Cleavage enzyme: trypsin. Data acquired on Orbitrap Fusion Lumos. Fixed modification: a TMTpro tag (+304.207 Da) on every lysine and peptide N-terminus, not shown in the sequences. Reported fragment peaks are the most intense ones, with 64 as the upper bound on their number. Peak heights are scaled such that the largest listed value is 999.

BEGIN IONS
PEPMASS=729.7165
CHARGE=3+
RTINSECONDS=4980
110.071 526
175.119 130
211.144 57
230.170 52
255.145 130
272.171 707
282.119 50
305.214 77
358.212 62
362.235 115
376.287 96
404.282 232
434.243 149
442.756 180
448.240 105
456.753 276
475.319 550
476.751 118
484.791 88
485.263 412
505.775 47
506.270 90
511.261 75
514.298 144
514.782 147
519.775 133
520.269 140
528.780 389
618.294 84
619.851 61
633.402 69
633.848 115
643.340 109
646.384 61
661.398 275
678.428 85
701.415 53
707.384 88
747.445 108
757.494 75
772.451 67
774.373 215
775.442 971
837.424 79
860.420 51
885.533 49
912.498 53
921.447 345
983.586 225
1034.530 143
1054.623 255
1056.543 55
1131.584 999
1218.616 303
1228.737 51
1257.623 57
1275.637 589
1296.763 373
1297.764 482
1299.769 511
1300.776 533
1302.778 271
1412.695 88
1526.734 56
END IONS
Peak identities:
* 110.071 = imm(H)
* 175.119 = y1
* 211.144 = int(PL)
* 255.145 = y2-NH3
* 272.171 = y2
* 282.119 = int(HGS)
* 305.214 = whole tag
* 358.212 = int(PLF)
* 362.235 = b1
* 448.240 = b5-NH3^2
* 456.753 = b5^2
* 475.319 = b2
* 476.751 = b6-NH3^2
* 485.263 = b6^2
* 514.298 = y4
* 519.775 = b7-H2O^2
* 520.269 = b7-NH3^2
* 528.780 = b7^2
* 618.294 = int(PLFME)
* 633.402 = a3
* 633.848 = b9^2
* 643.340 = y5
* 661.398 = b3
* 707.384 = b10^2
* 747.445 = a4
* 774.373 = y6
* 775.442 = b4
* 837.424 = b12^2
* 912.498 = b5
* 921.447 = y7
* 1034.530 = y8
* 1056.543 = b7
* 1131.584 = y9
* 1218.616 = y10
* 1257.623 = y11-H2O
* 1275.637 = y11
* 1412.695 = y12
* 1526.734 = y13
Hits: {"GIWNHGSPLFMEIEPR": "near certain, 99%"}
Modifications: only the fixed ones | Calculated monoisotopic mass: 2186.1267 Da | Share of listed intensity explained: 67% | Neutral mass: 2186.128 Da
Likely co-fragmented peptide: VAPEALTLLAR [z=2] - b4 701.415, y7 757.494, b5 772.451, b6 885.533, y9 983.586, y10 1054.623